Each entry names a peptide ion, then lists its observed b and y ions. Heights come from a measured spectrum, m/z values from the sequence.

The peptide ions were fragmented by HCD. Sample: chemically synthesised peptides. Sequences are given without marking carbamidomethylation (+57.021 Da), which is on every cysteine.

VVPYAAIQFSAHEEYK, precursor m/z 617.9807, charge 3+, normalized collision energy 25
199.144 30 b2+
310.176 12 y2+
626.304 5 y10++
661.822 8 y11++
697.341 33 y12++
705.320 3 y5+
776.357 3 y6+
778.873 18 y13++
827.399 100 y14++
863.389 5 y7+
1010.458 5 y8+
1138.516 5 y9+

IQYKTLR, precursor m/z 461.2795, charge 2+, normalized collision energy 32
175.119 10 y1+
242.150 23 b2+
288.203 3 y2+
389.251 15 y3+
404.737 8 y6++
517.346 24 y4+
680.409 100 y5+
808.468 27 y6+

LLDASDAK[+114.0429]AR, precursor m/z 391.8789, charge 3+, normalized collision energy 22
175.119 13 y1+
227.175 52 b2+
244.651 5 y3++
246.156 49 y2+
280.169 17 y4++
337.683 9 y5++
342.202 13 b3+
381.199 54 y6++
413.239 5 b4+
416.717 37 y7++
474.231 100 y8++
488.294 54 y3+
500.271 2 b5+
530.773 64 y9++
559.331 48 y4+
674.358 57 y5+
686.336 3 b7+
761.390 79 y6+
832.427 22 y7+
947.454 12 y8+

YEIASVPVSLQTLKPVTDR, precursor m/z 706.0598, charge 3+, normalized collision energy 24
175.119 2 y1+
293.113 49 b2+
406.197 14 b3+
477.234 6 b4+
564.266 2 b5+
587.315 6 y5+
629.362 3 y11++
663.335 3 b6+
715.410 2 y6+
727.422 100 y13++
776.956 13 y14++
820.473 37 y15++
855.991 44 y16++
912.533 35 y17++
929.541 1 y8+
977.054 2 y18++
1057.600 1 y9+
1453.837 2 y13+

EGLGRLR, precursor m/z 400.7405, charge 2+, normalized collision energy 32
175.119 40 y1+
187.071 14 b2+
251.166 4 y4++
288.203 22 y2+
307.708 8 y5++
336.219 100 y6++
501.326 9 y4+
513.278 18 b5+
614.410 3 y5+
626.362 9 b6+
671.431 4 y6+

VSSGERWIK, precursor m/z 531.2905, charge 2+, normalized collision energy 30
147.113 44 y1+
187.108 32 b2+
260.197 7 y2+
401.696 4 b7++
438.240 40 y7++
446.276 2 y3+
458.238 1 b8++
460.204 2 b5+
481.756 100 y8++
602.377 10 y4+
616.305 10 b6+
731.420 5 y5+
788.441 22 y6+
802.384 21 b7+
875.473 82 y7+
915.468 38 b8+
962.505 79 y8+

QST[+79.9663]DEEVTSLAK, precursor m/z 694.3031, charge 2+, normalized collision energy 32
147.113 60 y1+
216.098 19 b2+
218.150 61 y2+
331.234 18 y3+
418.266 59 y4+
519.314 100 y5+
618.382 72 y6+
747.425 92 y7+
876.467 56 y8+
991.494 47 y9+

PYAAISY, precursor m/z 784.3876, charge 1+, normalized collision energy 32
182.081 2 y1+
261.123 38 b2+
269.113 9 y2+
332.160 84 b3+
382.197 1 y3+
403.198 100 b4+
516.282 11 b5+
603.314 4 b6+

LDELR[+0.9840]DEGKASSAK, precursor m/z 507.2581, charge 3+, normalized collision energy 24
147.113 3 y1+
229.118 50 b2+
324.687 8 y7++
358.161 16 b3+
389.209 7 y8++
392.214 2 y4+
446.722 15 y9++
463.251 5 y5+
471.245 4 b4+
525.265 27 y10++
581.807 35 y11++
646.328 100 y12++
648.367 2 y7+
687.331 1 b13++
703.842 100 y13++
743.357 1 b6+
777.410 2 y8+
892.437 6 y9+

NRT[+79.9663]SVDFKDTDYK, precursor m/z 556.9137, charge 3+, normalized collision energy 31
147.113 38 y1+
271.151 10 b2+
310.176 100 y2+
377.150 4 b6++
385.190 11 y6++
425.203 4 y3+
452.165 5 b3+
458.724 31 y7++
516.238 5 y8++
526.251 12 y4+
539.197 4 b4+
572.245 7 b9++
641.278 43 y5+
680.282 27 b11++
753.293 42 b6+
769.373 17 y6+
900.361 11 b7+
916.441 7 y7+
1031.468 9 y8+